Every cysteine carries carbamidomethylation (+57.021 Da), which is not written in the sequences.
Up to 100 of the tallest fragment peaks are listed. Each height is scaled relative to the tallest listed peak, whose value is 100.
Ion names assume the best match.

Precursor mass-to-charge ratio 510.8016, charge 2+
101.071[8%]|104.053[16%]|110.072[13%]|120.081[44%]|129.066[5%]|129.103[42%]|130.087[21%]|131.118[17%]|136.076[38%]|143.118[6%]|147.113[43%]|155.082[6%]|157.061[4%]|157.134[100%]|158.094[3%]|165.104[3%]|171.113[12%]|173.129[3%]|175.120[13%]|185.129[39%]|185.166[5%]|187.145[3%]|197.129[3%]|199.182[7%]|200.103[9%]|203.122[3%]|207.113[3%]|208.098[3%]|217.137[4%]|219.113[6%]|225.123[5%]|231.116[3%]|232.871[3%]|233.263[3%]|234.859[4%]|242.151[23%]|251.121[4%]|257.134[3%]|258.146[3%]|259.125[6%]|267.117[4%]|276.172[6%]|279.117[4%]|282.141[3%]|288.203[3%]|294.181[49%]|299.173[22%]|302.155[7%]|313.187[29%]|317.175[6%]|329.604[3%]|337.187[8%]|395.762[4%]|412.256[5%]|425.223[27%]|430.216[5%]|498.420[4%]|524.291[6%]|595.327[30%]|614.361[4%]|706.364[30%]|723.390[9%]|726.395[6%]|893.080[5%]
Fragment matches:
y1+ +K 147.113
y2+ +F 294.181
y3+ +M 425.223
y4+ +V 524.291
y5+ +A 595.327
y6+ +Q 723.390
b2+ +AL 185.129
y1-H2O+ 129.103
y1-NH3+ 130.087
y2-H2O+ 276.172
y6-NH3+ 706.364
a2+ 157.134
internal AV-CO 143.118
internal AV 171.113
internal QA 200.103
internal VM-CO 203.122
internal VM 231.116
internal LQ 242.151
internal MF-CO 251.121
internal MF 279.117
internal QAV 299.173
internal AVM 302.155
internal LQA 313.187
internal LQAV 412.256
internal QAVM 430.216
imm Q 101.071
imm M 104.053
imm F 120.081
ID: ALLQAVMFK - 0.99
PTMs: none | Molecular formula: C48H81N11O11S | Monoisotopic mass: 1019.5838 Da | Error: +4.8 ppm | Cleavages seen: 7 of 8 | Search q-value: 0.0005 | Stretches of unproven order: A1-L2

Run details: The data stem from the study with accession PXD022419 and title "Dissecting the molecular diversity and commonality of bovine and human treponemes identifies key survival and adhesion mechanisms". Sample details: material: cell pellet. Digestion of the proteins employed trypsin. The data come from Q Exactive.